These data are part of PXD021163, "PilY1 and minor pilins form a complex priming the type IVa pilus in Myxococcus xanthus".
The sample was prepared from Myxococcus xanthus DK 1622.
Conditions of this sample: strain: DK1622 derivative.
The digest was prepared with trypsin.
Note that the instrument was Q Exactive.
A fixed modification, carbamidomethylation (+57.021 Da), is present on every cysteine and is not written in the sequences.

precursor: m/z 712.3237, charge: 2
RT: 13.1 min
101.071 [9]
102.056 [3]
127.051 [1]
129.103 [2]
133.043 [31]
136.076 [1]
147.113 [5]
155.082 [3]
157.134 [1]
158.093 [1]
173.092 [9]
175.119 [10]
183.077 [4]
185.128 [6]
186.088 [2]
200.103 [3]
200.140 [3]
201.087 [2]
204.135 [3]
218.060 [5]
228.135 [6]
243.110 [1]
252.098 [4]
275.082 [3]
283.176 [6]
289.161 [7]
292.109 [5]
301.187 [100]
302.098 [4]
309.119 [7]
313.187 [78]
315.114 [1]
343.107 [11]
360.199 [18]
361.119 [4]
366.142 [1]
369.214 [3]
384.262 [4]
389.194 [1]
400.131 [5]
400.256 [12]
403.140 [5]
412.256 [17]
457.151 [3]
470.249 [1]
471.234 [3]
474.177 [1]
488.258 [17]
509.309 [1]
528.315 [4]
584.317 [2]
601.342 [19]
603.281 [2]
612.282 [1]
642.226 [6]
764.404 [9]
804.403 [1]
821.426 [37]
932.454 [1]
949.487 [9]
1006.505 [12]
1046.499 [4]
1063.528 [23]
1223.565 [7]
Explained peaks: 101.07 [Q immonium]; 102.06 [a1+]; 133.04 [C(cam) immonium]; 136.08 [Y immonium]; 158.09 [y1-NH3+]; 173.09 [a2+]; 175.12 [y1+]; 183.08 [b2-H2O+]; 186.09 [internal-GQ]; 200.10 [internal-QA]; 201.09 [b2+]; 218.06 [internal-CG]; 243.11 [internal-GGQ]; 275.08 [internal-CGG]; 289.16 [y2+]; 313.19 [internal-LQA]; 343.11 [b3-H2O+]; 360.20 [y3+]; 361.12 [b3+]; 400.13 [b4-H2O+]; 403.14 [internal-CGGQ]; 457.15 [b5-H2O+]; 470.25 [y4-H2O+]; 471.23 [y4-NH3+]; 488.26 [y4+]; 584.32 [y5-NH3+]; 601.34 [y5+]; 612.28 [y11++]; 642.23 [b7-H2O+]; 764.40 [y6+]; 804.40 [y7-NH3+]; 821.43 [y7+]; 932.45 [y8-NH3+]; 949.49 [y8+]; 1006.51 [y9+]; 1046.50 [y10-NH3+]; 1063.53 [y10+]; 1223.57 [y11+]
Top hit: EACGGQGYLQANR
ID confidence: 99%
Modified residues: only the fixed ones
Chemical formula: C57H90N20O21S
Monoisotopic mass: 1422.6310 Da
Precursor error: +1.3 ppm
Intensity explained: 64%
From protein: acyl-CoA oxidase (MXAN_6432, Q1CYG7)
Protein positions: 425-437
Residues the ladder does not order: E1-A2